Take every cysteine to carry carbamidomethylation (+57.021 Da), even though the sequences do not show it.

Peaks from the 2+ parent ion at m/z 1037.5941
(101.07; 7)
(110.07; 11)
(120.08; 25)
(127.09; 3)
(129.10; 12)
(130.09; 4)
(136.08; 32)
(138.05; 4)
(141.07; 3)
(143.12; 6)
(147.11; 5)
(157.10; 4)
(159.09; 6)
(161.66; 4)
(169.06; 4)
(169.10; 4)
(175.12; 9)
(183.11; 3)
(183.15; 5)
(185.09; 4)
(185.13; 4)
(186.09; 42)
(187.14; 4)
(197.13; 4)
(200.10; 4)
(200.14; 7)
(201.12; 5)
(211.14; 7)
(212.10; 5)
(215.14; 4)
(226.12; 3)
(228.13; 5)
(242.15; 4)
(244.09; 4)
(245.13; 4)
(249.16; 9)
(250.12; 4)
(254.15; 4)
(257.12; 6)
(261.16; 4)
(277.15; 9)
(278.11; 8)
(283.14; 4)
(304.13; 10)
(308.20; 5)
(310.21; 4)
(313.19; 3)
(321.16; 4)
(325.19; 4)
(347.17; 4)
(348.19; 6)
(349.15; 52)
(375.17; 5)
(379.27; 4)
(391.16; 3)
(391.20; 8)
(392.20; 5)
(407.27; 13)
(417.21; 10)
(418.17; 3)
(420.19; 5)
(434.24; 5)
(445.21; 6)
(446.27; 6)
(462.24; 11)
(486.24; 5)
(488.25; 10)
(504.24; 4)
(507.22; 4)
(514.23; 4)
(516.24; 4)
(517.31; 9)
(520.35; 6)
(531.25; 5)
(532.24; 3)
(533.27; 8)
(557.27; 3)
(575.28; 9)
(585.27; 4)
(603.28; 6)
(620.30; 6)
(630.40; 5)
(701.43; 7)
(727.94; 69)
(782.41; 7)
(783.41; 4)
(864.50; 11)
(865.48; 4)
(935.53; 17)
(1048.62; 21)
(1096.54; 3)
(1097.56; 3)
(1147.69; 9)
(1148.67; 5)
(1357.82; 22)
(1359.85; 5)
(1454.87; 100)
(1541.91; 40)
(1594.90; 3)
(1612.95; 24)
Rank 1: ANYLASPPLVIAYAIAGTIR, high, 99%
Monoisotopic mass: 2073.1623 Da | Error: +5.5 ppm | Backbone bonds with an ion: 15 of 19 | Measured neutral mass: 2073.174 Da
Peak assignments: 175.12 y1; 446.27 y4; 517.31 y5; 630.40 y6; 701.43 y7; 864.50 y8; 935.53 y9; 1048.62 y10; 1147.69 y11; 1357.82 y13; 1454.87 y14; 727.94 y14++; 1541.91 y15; 1612.95 y16; 186.09 b2; 349.15 b3; 462.24 b4; 533.27 b5; 620.30 b6; 169.06 b2-NH3; 445.21 b4-NH3; 516.24 b5-NH3; 603.28 b6-NH3; 321.16 a3; 434.24 a4; 157.10 internal SP-CO; 183.15 internal PL-CO; 185.09 internal SP; 185.13 internal LA; 187.14 internal TI-CO; 197.13 internal TI-H2O; 211.14 internal PL; 215.14 internal TI; 242.15 internal IAG; 249.16 internal YL-CO; 250.12 internal NY-CO; 277.15 internal YL; 278.11 internal NY; 308.20 internal PPL; 310.21 internal PLV; 313.19 internal AIAG; 348.19 internal YLA; 391.20 internal NYL; 407.27 internal PPLV; 520.35 internal PPLVI; 136.08 Y immonium

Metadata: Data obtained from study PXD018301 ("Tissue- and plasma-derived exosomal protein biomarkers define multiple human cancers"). Organisms in this study: Homo sapiens and Mus musculus. Experimental condition: strain: 4T1 (breast cancer cell line); material: exosomes from cell culture supernatant; extract: sequential ultracentrifugation, tryptic digest. Protease: trypsin. Frag. method: HCD.